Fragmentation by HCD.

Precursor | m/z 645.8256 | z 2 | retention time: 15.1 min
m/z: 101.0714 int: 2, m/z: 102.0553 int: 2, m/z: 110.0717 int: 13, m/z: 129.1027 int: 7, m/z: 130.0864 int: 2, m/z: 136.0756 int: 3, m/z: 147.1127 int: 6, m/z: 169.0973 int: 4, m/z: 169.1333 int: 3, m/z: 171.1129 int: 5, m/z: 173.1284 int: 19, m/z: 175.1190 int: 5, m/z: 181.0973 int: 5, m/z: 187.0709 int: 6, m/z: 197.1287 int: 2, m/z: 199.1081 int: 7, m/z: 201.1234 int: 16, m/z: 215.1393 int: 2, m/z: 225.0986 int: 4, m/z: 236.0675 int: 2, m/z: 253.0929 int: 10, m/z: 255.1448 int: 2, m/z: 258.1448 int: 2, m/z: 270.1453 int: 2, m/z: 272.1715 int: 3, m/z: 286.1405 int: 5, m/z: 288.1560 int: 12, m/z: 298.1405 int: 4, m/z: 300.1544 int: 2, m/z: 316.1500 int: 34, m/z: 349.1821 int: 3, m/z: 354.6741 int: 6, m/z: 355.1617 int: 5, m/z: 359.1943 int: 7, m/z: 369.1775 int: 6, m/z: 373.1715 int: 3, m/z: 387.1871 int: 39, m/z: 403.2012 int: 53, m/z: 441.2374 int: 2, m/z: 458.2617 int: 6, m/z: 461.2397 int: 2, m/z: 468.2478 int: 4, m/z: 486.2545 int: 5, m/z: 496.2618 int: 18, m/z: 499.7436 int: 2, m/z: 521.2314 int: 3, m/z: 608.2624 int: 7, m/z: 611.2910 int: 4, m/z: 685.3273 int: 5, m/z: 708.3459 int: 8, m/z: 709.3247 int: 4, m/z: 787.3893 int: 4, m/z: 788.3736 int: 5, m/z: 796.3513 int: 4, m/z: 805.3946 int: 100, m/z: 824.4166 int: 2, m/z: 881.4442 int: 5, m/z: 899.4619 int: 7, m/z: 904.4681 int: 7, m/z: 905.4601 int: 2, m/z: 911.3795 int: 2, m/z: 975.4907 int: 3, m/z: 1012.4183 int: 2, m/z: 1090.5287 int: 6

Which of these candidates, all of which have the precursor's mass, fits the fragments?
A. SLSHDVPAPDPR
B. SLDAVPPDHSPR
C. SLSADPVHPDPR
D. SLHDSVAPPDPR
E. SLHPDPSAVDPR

B, which is SLDAVPPDHSPR. The counts of b and y ions that match are 6 for A, 15 for B, 7 for C, 5 for D and 7 for E.

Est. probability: 99%
Fragment ions: 805.3946 is y(7), 403.2012 is y(7)++, 387.1871 is b(4), 316.1500 is b(3), 173.1284 is a(2), 496.2618 is y(4), 201.1234 is b(2), 110.0717 is imm(H), 288.1560 is a(3), 253.0929 is int(DH), 708.3459 is y(6), 904.4681 is y(8), 359.1943 is a(4), 369.1775 is b(4)-H2O, 1090.5287 is y(10), 187.0709 is int(DA), 458.2617 is a(5), 354.6741 is y(6)++, 486.2545 is b(5), 171.1129 is int(AV), 286.1405 is int(DAV), 788.3736 is y(7)-NH3, 175.1190 is y(1), 468.2478 is b(5)-H2O, 298.1405 is b(3)-H2O, 225.0986 is int(HS), 787.3893 is y(7)-H2O, 611.2910 is y(5), 169.1333 is int(VP-CO), 975.4907 is y(9), 272.1715 is y(2), 197.1287 is int(VP), 300.1544 is int(LDA), 255.1448 is y(2)-NH3